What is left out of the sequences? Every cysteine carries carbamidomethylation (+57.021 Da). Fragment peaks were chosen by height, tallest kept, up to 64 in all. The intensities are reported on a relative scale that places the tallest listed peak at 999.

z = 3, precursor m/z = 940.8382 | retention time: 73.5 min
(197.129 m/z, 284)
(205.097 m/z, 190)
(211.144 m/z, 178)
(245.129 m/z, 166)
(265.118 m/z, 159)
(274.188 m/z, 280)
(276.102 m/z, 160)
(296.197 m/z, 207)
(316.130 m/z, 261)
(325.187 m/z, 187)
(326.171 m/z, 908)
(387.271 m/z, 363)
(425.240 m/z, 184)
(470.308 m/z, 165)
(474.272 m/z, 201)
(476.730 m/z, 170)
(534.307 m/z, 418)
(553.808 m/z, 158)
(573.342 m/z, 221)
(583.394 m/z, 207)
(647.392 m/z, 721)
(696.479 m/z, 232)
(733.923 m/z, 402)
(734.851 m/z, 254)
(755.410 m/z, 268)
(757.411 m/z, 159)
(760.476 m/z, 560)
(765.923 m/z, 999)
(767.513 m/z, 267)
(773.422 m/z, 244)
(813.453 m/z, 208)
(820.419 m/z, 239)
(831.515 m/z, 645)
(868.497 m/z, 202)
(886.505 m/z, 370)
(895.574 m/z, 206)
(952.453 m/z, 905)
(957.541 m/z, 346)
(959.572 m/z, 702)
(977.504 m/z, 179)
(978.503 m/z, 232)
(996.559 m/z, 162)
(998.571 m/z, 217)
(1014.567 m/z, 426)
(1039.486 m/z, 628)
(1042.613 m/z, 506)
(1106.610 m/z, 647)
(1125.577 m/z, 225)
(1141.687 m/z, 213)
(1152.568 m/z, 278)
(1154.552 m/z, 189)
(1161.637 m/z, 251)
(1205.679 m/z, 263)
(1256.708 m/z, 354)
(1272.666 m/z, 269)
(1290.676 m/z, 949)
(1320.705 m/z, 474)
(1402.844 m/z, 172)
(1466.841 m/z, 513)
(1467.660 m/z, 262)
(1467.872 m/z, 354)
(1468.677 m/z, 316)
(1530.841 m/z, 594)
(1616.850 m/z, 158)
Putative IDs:
- EYGKPVVIAGFEPLDVM(ox)QAILM(ox)LVR | high, 99%
Modified residues: oxidation on M17 and oxidation on M22 | Precursor error: -1.3 ppm | Share of listed intensity explained: 71% | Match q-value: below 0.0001 | Protein's organism: Cupriavidus necator | Residues whose order the peaks leave open: E1-V7, P13-L14, V24-R25
Assigned peaks:
ion	m/z
internal-PV	197.129
internal-GF	205.097
internal-PL	211.144
a2	265.118
y2	274.188
internal-M(ox)Q	276.102
internal-PVV	296.197
internal-PLD	326.171
y3	387.271
internal-PLDV	425.240
y4-64	470.308
y4	534.307
y9^2	553.808
y5-64	583.394
y5	647.392
y6-64	696.479
y13-64^2	733.923
b7-18	755.410
y13-17^2	757.411
y6	760.476
y13^2	765.923
y7-64	767.513
b7	773.422
y7	831.515
b8-18	868.497
b8	886.505
y8-64	895.574
b9	957.541
y8	959.572
b10-18	996.559
b10	1014.567
y9-64	1042.613
y9	1106.610
b11	1161.637
y10	1205.679
y11-64	1256.708
b12-18	1272.666
b12	1290.676
y11	1320.705
y13-64	1466.841
y13	1530.841

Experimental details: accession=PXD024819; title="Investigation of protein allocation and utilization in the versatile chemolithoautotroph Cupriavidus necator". This one is from Cupriavidus necator H16. Recorded for this sample: strain: H16 (DSM 428); genome: GCA_000009285.2; material: whole cells; setting: chemostat steady state; medium: minimal medium, ammonium limitation (fructose carbon source); dilution rate: 0.20 per hour. enzyme=trypsin. Fragment spectra were generated by HCD and measured on Q Exactive HF.